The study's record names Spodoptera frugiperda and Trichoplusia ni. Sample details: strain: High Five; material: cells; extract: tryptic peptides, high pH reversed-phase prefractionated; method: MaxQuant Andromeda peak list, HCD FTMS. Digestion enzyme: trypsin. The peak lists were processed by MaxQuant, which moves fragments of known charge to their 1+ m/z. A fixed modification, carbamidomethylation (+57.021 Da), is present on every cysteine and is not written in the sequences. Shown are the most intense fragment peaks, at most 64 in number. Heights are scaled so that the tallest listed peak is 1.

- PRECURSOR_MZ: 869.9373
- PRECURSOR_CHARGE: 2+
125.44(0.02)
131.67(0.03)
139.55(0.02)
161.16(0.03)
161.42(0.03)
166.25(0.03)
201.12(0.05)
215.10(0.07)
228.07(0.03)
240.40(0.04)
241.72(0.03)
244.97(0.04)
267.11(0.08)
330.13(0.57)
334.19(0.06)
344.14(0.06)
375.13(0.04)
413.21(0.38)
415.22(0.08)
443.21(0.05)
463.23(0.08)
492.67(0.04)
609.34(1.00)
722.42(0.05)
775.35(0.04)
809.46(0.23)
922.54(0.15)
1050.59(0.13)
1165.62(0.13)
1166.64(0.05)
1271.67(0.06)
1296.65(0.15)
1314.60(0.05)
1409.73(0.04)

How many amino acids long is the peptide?
15 residues in total.

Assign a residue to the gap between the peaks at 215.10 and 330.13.
Peak-to-peak difference 115.03; matches aspartate (D), residue mass 115.03.

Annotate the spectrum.
internal LS at 201.12, b(2) at 215.10, internal HE at 267.11, b(3) at 330.13, internal PVH at 334.19, internal DDL at 344.14, internal MDQ at 375.13, y(3) at 413.21, a(4) at 415.22, b(4) at 443.21, internal PVHE at 463.23, y(5) at 609.34, y(6) at 722.42, y(7) at 809.46, y(8) at 922.54, y(9) at 1050.59, y(10) at 1165.62, y(11) at 1296.65, y(12) at 1409.73

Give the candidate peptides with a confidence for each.
VDDLMDQLSIPVHEK, almost certain, 99%